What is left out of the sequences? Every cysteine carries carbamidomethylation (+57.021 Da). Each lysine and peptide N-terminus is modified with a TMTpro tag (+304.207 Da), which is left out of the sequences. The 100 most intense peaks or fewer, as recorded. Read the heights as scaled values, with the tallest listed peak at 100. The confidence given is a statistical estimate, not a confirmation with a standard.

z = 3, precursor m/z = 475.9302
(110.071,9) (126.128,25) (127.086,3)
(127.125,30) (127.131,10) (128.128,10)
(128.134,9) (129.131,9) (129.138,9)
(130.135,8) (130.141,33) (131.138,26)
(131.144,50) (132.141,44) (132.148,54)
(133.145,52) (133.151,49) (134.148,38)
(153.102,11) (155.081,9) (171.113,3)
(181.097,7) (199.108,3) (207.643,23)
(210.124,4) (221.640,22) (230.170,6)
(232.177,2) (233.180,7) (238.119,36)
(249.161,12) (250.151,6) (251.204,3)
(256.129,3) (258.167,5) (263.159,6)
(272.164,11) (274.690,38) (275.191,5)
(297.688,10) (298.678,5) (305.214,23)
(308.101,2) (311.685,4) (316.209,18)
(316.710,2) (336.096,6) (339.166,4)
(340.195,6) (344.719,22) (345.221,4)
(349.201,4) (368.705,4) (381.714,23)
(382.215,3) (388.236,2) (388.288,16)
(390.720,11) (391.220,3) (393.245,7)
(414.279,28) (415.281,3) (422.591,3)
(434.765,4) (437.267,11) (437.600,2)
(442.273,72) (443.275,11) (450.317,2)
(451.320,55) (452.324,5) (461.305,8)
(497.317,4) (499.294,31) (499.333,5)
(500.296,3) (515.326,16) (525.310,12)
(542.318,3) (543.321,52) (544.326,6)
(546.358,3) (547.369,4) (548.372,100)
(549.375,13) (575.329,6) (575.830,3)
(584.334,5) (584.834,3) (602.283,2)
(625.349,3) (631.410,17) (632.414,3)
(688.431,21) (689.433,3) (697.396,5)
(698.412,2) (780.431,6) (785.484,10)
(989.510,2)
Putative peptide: HTPGT(ph)PK
Posterior probability: 0.99
Chemical formula: C48[13C]14H103N12[15N]4O19P; Monoisotopic mass: 1424.7674 Da; Share of listed intensity explained: 82%; Bond coverage: 5 of 6; Protein match: Microtubule-associated protein 2 (MAP2, P11137); Residues: 1627-1633; Taxon: Homo sapiens; Measured neutral mass: 1424.769 Da; Termini: one end was not made by the enzyme
Assigned peaks: 110.07 immonium H, 126.13 tag reporter, 127.09 PG-CO internal, 127.13 tag reporter, 127.13 tag reporter, 128.13 tag reporter, 128.13 tag reporter, 129.13 tag reporter, 129.14 tag reporter, 130.14 tag reporter, 130.14 tag reporter, 131.14 tag reporter, 131.14 tag reporter, 132.14 tag reporter, 132.15 tag reporter, 133.15 tag reporter, 133.15 tag reporter, 134.15 tag reporter, 155.08 PG internal, 171.11 TP-CO internal, 181.10 TP-H2O internal, 199.11 TP internal, 221.64 b1++, 238.12 TPG-H2O internal, 256.13 TPG internal, 263.16 b2-H2O++, 272.16 b2++, 274.69 y2++, 275.19 y2++ 13C, 305.21 intact tag, 311.69 b3-H2O++, 316.21 y3-H3PO4++, 316.71 y3-H3PO4++ 13C, 336.10 PGT(ph) internal, 340.20 b4-H2O++, 344.72 y4-H3PO4++, 345.22 y4-H3PO4++ 13C, 349.20 b4++, 390.72 b5-H3PO4++, 391.22 b5-H3PO4++ 13C, 393.25 y5-H3PO4++, 414.28 a1, 415.28 a1 13C, 442.27 b1, 443.28 b1 13C, 451.32 y1, 452.32 y1 13C, 515.33 a2, 525.31 b2-H2O, 543.32 b2, 544.33 b2 13C, 548.37 y2, 549.38 y2 13C, 631.41 y3-H3PO4, 632.41 y3-H3PO4 13C, 688.43 y4-H3PO4, 689.43 y4-H3PO4 13C, 697.40 b4, 780.43 b5-H3PO4, 785.48 y5-H3PO4

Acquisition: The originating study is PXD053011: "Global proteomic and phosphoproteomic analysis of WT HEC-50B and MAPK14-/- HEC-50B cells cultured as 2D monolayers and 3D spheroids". The sample was taken from Homo sapiens. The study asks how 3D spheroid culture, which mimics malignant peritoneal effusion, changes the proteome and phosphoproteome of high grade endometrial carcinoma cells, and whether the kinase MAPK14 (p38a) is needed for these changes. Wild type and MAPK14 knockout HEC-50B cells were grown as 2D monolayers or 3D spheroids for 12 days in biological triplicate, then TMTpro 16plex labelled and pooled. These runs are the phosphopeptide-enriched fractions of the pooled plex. Conditions of this sample: strain: HEC-50B; material: cells; time: 12 days culture; extract: phosphopeptides (Fe-NTA enrichment); mixed conditions: wild type and MAPK14 knockout, 2D monolayer and 3D spheroid; fraction: 4. Digestion of the proteins employed trypsin. These are HCD spectra acquired on Orbitrap Exploris 480.